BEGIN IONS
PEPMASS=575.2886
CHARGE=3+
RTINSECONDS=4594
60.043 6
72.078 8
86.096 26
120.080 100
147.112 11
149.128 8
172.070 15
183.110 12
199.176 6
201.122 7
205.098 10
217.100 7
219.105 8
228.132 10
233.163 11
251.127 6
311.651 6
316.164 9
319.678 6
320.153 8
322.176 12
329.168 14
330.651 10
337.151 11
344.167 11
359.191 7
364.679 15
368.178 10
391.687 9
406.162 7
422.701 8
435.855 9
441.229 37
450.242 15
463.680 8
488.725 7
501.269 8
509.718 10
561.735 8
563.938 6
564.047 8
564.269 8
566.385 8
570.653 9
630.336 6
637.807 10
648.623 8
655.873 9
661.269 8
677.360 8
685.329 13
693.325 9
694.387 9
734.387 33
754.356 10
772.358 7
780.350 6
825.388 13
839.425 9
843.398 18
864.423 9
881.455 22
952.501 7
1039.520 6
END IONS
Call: ALHDTFSAFGNILSCK, almost certain
PTMs: none
Precursor mass error: +2.3 ppm
Share of listed intensity explained: 54%
From protein: Polyadenylate-binding protein (L484_027495, W9RY32)
Protein positions: 133-148
Measured neutral mass: 1722.844 Da
Order not shown by the fragments: A1-F6, N11-I12, S14-C15
Fragment assignments: 60.04 is Imm-S, 86.10 is Imm-L/I, 120.08 is Imm-F, 147.11 is y1, 172.07 is internal GN, 201.12 is internal LS, 205.10 is internal FG, 228.13 is internal NI, 337.15 is y3, 441.23 is y8++, 450.24 is y4, 637.81 is b12++, 677.36 is y6, 685.33 is b6, 693.33 is y13-NH3++, 734.39 is y7, 754.36 is b7-H2O, 772.36 is b7, 825.39 is b8-H2O, 843.40 is b8, 864.42 is y8-NH3, 881.46 is y8, 952.50 is y9, 1039.52 is y10

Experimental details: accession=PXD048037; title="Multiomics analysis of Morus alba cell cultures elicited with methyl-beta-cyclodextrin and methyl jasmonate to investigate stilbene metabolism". The sample was prepared from Morus alba. Conditions of this sample: material: suspension culture cells; extract: total protein, phenol extraction, tryptic digest. Digest: trypsin. The measurements used 6550 iFunnel Q-TOF LC/MS as the mass spectrometer and CID for fragmentation.